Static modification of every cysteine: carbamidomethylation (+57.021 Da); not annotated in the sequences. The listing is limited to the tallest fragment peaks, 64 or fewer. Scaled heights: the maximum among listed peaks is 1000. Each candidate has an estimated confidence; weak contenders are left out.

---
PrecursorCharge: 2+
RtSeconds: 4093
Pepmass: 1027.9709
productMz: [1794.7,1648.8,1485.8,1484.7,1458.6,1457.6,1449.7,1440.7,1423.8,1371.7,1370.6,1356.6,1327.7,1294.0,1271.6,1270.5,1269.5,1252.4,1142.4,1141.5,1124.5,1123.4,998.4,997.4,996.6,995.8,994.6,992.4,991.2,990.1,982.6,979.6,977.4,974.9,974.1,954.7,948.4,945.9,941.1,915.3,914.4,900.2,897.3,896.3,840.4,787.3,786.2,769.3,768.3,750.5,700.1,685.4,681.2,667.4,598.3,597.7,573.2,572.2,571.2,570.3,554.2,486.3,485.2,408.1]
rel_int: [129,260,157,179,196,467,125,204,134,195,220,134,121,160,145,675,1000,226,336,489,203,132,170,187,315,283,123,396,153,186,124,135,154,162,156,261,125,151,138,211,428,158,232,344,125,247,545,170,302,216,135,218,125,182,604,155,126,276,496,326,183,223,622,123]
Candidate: (+26.02)-ELTDISTQLNQSQYM(+15.99)NQ
Chance of being right: 90%
Mods: an acetaldehyde adduct on the N-terminus and oxidation on M15
Calculated mass: 2053.9262 Da
Share of listed intensity explained: 62%
Bonds covered: 9 of 16
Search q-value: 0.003
Protein match: RNA helicase (TCDM_04204, V5B1V6)
Protein positions: 420-436
Taxon: Trypanosoma cruzi
Observed mass: 2053.927 Da
Order not shown by the fragments: E1-D4, L9-S12, N16-Q17
Fragment ions: {"y3": 408.1, "b4": 485.2, "b4 13C": 486.3, "y4-NH3": 554.2, "a5": 570.3, "y4": 571.2, "b5": 598.3, "b6-H2O": 667.4, "y5-H2O": 681.2, "b6": 685.4, "b7-H2O": 768.3, "b7-H2O 13C": 769.3, "y6 or b7": 786.2, "b8-H2O or y7-H2O": 896.3, "y7 or b8": 914.4, "y9-H2O or b10-H2O": 1123.4, "b10-NH3 or y9-NH3": 1124.5, "y9": 1141.5, "y9 13C": 1142.4, "y10-NH3 or b11-NH3": 1252.4, "y10": 1269.5, "y10 13C": 1270.5, "b12": 1356.6, "y11": 1370.6, "y11 13C": 1371.7, "y12-NH3": 1440.7, "y12": 1457.6, "y12 13C": 1458.6, "b13": 1484.7, "b13 13C": 1485.8, "b15": 1794.7}

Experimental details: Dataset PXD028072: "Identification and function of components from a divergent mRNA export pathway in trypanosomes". Taxonomy: Trypanosoma cruzi Dm28c. Conditions of this sample: strain: Dm28c; treatment: pull-down bait TcSub2. Proteins were proteolysed with trypsin. Instrument for these spectra: LTQ Orbitrap XL ETD. Fragments were measured at unit resolution, so match them within 0.5 m/z.